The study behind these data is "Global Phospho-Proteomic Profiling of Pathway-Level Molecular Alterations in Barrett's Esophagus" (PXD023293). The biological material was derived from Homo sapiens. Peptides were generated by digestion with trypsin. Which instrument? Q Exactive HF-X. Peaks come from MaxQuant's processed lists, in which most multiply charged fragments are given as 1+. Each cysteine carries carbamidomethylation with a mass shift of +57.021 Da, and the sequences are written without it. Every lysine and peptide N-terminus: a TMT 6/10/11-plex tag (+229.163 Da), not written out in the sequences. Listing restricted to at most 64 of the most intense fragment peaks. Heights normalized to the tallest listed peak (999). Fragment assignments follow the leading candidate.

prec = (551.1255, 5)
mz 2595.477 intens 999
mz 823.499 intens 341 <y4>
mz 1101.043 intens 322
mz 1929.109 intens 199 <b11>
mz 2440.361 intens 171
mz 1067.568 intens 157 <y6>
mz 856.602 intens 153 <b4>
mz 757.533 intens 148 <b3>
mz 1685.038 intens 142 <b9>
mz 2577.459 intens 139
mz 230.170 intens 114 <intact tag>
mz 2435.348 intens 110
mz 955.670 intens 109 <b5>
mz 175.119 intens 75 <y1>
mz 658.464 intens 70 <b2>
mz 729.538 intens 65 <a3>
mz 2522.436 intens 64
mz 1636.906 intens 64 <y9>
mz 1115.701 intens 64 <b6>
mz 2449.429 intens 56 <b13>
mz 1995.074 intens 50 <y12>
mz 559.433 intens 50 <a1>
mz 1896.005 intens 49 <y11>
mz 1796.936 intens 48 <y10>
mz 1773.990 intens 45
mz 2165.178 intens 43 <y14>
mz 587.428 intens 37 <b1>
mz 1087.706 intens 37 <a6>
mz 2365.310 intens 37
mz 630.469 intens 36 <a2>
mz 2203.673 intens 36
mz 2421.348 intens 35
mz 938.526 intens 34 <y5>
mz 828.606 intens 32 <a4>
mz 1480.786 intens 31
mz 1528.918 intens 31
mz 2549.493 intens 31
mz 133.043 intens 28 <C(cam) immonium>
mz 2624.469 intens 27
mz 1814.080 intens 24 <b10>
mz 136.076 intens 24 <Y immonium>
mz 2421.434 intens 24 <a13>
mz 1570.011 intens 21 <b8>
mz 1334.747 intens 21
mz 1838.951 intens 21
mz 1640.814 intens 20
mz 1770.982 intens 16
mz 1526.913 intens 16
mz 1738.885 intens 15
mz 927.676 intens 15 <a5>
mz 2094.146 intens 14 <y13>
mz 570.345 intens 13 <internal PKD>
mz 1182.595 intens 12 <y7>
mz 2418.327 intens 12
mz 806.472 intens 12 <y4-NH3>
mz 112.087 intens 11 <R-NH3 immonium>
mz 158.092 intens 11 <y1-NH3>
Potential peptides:
- KAVVVCPKDEDYKQR | 0.99
Modifications: only the fixed ones; Error: -0.5 ppm; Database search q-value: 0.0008; Precursor neutral mass: 2750.591 Da; Order taken from the database: P7-K8, Y12-K13